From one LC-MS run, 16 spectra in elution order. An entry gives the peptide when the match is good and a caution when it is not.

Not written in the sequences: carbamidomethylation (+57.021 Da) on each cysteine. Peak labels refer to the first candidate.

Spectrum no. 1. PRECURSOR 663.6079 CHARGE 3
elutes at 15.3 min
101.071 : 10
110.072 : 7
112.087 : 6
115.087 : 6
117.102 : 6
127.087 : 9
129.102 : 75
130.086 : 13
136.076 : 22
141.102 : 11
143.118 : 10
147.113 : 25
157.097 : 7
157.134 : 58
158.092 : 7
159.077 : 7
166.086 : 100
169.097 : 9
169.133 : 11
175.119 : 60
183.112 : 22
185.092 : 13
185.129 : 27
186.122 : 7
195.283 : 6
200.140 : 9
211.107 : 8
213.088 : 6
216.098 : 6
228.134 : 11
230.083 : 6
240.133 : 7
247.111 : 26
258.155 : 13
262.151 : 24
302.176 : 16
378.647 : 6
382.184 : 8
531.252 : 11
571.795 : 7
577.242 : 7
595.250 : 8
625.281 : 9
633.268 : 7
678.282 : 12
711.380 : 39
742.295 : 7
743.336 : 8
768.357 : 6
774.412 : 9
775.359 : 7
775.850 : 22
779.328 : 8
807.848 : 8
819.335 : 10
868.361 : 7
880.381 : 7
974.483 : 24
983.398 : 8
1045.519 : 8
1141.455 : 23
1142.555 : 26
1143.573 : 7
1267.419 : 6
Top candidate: no confident match

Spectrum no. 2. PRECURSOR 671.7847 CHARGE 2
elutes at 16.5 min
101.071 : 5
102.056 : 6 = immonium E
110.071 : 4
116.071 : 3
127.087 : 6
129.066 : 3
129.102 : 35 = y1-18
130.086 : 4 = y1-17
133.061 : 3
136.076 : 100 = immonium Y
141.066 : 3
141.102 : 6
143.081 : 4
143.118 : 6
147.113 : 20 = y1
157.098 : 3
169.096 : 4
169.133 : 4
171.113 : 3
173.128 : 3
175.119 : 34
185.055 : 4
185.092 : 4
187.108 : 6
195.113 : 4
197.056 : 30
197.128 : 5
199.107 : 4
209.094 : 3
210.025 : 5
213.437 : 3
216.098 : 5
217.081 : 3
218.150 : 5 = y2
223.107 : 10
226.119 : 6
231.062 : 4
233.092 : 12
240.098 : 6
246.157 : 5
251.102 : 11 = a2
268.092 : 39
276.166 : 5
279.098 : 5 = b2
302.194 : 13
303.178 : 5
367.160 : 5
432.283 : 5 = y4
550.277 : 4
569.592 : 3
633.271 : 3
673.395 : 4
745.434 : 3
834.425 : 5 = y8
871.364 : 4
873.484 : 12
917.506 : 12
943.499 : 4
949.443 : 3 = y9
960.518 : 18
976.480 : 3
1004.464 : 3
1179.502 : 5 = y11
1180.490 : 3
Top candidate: YDDDGSEETLAK (fairly confident, 95%)
PTMs: none; From protein: Alpha-type protein kinase domain-containing protein (PHATRDRAFT_34488, B7FW65)

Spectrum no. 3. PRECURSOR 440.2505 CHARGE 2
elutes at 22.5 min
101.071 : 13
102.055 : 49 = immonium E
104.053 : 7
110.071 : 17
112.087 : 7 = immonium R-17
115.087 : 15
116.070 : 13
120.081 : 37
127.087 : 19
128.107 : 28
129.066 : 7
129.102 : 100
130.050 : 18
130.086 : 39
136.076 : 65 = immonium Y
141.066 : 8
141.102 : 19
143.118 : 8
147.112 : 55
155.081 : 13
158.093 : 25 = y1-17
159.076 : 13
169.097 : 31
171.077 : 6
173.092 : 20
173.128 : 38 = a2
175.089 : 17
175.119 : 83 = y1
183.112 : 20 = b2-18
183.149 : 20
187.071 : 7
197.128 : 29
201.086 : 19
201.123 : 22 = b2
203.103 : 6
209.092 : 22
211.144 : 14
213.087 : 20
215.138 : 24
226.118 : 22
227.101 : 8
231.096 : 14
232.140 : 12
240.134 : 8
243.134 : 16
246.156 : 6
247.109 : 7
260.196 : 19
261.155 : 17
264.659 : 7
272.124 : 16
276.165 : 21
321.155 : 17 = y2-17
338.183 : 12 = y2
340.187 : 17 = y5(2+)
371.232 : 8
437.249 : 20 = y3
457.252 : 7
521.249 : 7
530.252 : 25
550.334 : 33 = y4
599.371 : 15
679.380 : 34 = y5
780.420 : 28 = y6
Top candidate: VTEIVYR (fairly confident, 95%)
PTMs: none; From protein: Uncharacterized protein (PHATRDRAFT_42672, B7FP48)

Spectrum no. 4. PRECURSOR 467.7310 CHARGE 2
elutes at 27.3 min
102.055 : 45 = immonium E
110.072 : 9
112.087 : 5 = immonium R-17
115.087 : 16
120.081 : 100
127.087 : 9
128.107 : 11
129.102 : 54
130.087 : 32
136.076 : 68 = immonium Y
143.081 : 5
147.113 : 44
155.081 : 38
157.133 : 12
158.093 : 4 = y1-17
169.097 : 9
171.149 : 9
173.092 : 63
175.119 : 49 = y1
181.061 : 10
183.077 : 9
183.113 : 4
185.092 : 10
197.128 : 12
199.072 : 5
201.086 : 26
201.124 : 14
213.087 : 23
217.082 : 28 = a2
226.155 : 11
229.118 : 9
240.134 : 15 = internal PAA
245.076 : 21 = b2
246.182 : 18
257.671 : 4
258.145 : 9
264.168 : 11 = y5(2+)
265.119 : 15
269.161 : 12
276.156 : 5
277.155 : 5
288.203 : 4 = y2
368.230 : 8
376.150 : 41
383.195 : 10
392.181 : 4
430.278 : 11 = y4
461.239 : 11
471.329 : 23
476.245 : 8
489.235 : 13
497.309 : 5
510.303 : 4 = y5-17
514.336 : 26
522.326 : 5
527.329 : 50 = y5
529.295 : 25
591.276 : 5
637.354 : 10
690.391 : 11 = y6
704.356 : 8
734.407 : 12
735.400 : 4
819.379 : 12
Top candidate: DEYPAALR (leaning, 70%)

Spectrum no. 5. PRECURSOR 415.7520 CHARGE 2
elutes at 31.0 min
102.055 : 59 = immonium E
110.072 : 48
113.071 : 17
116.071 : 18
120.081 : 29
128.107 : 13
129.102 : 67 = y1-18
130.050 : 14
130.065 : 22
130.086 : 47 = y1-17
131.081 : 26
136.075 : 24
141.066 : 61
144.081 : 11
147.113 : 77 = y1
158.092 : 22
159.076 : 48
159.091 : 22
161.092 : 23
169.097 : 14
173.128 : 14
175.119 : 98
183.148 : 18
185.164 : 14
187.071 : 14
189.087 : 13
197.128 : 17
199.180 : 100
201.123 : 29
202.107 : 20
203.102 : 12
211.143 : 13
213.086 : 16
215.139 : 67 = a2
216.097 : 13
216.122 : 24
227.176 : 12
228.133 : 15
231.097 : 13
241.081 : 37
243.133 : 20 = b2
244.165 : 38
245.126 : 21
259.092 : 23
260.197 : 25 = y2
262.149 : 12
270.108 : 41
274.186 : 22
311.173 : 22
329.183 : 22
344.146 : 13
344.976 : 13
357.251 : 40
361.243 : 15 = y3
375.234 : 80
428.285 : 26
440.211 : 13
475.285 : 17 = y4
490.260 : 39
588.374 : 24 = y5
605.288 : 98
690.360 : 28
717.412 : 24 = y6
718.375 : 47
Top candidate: LEINTLK (fairly confident, 95%)
PTMs: none; From protein: Uncharacterized protein (PTTT1_LOCUS15536, A0A8J9X274)

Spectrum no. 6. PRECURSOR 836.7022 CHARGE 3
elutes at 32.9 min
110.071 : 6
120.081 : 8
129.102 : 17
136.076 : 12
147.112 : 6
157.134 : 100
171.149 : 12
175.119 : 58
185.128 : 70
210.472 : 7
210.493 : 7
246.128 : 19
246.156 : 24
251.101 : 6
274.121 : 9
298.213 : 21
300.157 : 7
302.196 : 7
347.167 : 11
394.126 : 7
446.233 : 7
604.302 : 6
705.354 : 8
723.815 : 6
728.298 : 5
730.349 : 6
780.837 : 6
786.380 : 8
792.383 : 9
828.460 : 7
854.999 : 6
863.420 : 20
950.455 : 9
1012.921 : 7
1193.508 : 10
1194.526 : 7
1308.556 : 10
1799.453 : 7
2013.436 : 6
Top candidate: unidentified

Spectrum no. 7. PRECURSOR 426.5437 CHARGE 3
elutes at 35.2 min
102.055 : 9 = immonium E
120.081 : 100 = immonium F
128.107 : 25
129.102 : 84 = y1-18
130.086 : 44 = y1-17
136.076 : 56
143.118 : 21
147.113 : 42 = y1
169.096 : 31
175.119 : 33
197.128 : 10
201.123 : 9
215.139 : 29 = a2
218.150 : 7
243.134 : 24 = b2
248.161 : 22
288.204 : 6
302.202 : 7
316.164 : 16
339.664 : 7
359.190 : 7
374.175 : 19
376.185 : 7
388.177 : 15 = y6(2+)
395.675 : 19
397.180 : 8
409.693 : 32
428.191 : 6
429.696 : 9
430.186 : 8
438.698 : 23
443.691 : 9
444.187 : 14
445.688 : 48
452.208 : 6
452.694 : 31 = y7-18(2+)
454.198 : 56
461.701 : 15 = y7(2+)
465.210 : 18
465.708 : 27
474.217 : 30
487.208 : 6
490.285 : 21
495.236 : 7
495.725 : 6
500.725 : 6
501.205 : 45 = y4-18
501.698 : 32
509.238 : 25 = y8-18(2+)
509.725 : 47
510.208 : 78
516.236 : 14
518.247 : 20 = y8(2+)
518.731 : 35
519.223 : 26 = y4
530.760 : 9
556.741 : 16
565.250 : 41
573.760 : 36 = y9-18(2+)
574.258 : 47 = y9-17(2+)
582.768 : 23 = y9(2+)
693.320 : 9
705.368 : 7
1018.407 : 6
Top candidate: IELFQQDCPK (leaning, 75%)

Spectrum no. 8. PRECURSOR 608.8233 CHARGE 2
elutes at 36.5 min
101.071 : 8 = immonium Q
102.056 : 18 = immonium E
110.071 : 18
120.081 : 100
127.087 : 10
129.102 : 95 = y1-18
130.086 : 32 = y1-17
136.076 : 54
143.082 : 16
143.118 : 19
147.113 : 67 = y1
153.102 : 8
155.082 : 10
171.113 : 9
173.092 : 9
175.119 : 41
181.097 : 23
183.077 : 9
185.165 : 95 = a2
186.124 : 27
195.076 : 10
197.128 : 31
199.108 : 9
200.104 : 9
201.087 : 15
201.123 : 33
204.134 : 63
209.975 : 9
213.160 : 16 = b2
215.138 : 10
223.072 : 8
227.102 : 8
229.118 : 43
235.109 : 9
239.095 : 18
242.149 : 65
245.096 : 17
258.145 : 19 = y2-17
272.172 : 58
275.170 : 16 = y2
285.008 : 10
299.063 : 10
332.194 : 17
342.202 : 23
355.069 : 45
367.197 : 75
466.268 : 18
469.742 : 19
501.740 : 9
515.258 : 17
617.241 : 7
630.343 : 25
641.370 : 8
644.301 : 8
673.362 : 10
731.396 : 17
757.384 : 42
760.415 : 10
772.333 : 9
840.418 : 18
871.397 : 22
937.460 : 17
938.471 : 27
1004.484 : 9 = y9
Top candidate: VLDSDGLEIQK (tentative, 55%)

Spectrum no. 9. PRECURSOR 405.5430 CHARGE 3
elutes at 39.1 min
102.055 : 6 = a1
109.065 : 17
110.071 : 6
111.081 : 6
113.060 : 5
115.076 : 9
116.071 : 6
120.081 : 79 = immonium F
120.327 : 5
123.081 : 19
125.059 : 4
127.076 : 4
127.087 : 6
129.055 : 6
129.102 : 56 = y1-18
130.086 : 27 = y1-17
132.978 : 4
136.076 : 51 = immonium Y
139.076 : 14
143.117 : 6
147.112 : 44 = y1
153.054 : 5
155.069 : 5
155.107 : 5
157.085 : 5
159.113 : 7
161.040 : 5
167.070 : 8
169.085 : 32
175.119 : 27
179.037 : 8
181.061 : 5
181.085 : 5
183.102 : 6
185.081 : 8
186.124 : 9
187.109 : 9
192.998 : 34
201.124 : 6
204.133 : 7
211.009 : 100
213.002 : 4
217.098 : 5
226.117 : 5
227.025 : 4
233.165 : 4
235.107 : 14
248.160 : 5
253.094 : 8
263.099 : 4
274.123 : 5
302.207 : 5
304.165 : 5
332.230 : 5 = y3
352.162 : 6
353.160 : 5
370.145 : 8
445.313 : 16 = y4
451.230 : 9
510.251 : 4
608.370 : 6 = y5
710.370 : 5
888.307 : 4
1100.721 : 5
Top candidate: EDVDFYLGKK via the M+1 peak (leaning, 75%)

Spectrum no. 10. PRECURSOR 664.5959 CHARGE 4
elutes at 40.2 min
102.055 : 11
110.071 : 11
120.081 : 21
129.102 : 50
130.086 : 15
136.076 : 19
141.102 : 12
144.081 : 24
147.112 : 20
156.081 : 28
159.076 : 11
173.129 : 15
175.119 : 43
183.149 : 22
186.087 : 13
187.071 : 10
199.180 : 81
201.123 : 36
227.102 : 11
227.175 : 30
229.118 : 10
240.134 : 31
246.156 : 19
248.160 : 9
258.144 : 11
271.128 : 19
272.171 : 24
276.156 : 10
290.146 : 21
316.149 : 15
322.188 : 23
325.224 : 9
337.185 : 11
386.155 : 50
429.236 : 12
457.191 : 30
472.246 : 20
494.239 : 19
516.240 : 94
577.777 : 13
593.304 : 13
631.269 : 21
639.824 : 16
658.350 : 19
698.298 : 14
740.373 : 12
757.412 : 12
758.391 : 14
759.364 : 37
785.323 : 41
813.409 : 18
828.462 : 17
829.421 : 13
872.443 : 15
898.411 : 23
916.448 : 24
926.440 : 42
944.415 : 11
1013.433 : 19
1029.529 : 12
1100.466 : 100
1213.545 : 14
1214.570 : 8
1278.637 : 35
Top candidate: unidentified
Seems to contain ions of: ILSDISCEAYR [z=2] - y1 175.119, b2 227.175, b4 429.236, y6 785.323, y7 898.411, y8 1013.433, y9 1100.466, y10 1213.545

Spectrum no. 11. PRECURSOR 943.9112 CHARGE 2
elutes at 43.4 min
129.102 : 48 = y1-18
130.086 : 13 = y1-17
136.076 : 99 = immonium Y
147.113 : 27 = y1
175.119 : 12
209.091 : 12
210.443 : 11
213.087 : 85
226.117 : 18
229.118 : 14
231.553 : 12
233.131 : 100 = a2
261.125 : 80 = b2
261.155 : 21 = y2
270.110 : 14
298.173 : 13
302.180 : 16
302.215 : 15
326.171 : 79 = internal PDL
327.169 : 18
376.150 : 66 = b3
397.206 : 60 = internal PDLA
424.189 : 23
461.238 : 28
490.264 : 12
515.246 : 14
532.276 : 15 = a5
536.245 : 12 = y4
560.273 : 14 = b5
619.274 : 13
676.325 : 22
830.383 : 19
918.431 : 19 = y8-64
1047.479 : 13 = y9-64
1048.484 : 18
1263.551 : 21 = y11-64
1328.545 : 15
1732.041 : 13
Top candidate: YPDLASEEGLEM(+15.99)M(+15.99)QNK (fairly confident, 85%)
PTMs: oxidation on M12 and oxidation on M13; From protein: UTP--glucose-1-phosphate uridylyltransferase (PTTT1_LOCUS33050, A0A8J9X472)

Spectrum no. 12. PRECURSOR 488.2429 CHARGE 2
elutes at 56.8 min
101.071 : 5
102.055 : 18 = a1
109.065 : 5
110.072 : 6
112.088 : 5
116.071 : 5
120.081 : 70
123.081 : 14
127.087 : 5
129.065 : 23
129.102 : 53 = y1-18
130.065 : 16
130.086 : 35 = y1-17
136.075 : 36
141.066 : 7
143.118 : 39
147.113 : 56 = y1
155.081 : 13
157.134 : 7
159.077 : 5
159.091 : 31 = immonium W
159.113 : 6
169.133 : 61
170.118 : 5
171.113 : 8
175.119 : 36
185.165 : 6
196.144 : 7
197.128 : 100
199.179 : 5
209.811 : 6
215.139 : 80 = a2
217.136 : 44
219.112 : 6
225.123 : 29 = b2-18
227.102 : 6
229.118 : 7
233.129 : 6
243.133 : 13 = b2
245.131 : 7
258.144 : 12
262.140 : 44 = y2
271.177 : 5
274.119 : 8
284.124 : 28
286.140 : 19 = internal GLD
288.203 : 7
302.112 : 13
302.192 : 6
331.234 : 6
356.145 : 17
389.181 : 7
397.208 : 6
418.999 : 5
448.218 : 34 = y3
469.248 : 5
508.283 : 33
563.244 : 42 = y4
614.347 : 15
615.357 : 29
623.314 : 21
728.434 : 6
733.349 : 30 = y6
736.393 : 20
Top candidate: ELGLDWDK (fairly confident, 85%)
PTMs: none

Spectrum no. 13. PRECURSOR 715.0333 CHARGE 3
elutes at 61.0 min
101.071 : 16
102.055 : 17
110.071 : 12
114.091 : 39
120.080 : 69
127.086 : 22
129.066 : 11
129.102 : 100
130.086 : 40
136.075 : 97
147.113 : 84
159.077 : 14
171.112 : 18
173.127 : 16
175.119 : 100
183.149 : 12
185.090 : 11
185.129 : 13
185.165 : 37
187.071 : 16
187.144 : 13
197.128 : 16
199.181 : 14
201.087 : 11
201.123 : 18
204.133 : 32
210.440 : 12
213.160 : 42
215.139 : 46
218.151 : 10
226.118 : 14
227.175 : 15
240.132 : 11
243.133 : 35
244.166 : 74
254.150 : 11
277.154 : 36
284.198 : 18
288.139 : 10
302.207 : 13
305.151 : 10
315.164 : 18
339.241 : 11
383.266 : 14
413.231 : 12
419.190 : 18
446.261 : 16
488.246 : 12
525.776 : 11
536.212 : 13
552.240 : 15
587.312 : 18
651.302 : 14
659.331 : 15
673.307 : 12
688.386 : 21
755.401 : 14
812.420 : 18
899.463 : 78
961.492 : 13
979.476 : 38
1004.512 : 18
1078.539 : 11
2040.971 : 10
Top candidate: none found

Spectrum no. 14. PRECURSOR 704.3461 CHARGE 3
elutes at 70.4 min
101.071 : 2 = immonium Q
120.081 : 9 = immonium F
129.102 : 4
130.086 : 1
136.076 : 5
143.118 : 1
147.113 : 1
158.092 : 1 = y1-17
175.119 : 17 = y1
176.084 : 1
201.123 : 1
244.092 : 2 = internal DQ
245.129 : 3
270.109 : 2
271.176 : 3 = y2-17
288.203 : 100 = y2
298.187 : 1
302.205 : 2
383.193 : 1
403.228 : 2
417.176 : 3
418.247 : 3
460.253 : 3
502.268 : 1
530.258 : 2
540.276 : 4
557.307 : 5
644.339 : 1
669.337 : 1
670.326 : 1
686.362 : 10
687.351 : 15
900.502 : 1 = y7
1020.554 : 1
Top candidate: ADQFAGQNELHQLQNELR (doubtful, 35%)

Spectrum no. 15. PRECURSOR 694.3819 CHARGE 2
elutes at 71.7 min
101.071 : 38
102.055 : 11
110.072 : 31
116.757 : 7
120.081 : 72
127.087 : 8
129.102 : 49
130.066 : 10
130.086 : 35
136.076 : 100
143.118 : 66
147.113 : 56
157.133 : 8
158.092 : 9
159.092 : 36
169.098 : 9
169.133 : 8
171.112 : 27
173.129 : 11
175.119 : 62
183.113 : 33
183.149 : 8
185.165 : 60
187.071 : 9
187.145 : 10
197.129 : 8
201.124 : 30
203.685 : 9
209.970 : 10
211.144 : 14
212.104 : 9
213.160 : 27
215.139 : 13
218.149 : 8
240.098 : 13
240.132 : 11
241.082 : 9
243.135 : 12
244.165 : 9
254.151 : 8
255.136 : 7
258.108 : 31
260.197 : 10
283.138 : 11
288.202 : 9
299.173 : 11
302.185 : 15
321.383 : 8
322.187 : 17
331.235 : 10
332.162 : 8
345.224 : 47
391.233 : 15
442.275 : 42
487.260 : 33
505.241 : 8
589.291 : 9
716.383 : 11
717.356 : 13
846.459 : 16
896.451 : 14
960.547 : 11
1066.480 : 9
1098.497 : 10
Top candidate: unassigned

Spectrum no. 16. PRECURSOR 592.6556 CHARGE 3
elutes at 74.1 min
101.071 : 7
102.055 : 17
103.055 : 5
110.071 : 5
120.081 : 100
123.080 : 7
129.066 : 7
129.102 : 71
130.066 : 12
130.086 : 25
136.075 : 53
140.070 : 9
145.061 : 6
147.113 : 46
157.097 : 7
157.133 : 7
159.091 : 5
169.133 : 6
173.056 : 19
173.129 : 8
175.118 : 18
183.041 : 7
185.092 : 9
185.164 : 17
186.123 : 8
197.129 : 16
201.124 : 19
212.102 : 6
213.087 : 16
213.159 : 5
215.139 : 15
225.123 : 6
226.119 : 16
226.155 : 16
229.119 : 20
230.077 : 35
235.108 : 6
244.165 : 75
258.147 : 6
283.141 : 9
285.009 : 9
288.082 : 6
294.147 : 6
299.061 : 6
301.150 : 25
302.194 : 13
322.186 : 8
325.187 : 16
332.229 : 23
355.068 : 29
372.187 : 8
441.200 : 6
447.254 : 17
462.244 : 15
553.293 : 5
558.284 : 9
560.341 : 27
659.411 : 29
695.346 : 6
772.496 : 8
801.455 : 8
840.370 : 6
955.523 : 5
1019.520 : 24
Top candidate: unassigned
Seems to contain ions of: QTVEIDGDFLVLDGKK [z=3] - y1 147.113, y3 332.229, y4 447.254, y5 560.341, y6 659.411, y7 772.496

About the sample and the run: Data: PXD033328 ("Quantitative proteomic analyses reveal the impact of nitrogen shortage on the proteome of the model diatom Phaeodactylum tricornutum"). In terms of species, the sample is from Phaeodactylum tricornutum. 20 µg protein stacked in NuPAGE gel, in-gel trypsin digestion, tip-based strong cation exchange into 4 fractions, C18 desalting; nanoLC (Reprosil C18, 140 min gradient) on Q Exactive HF, data-dependent MS/MS. Recorded for this sample: strain: Pt1 CCMP2561; material: cells; time: 7 days. Cleavage enzyme: trypsin. Fragmentation: HCD; instrument: Q Exactive HF.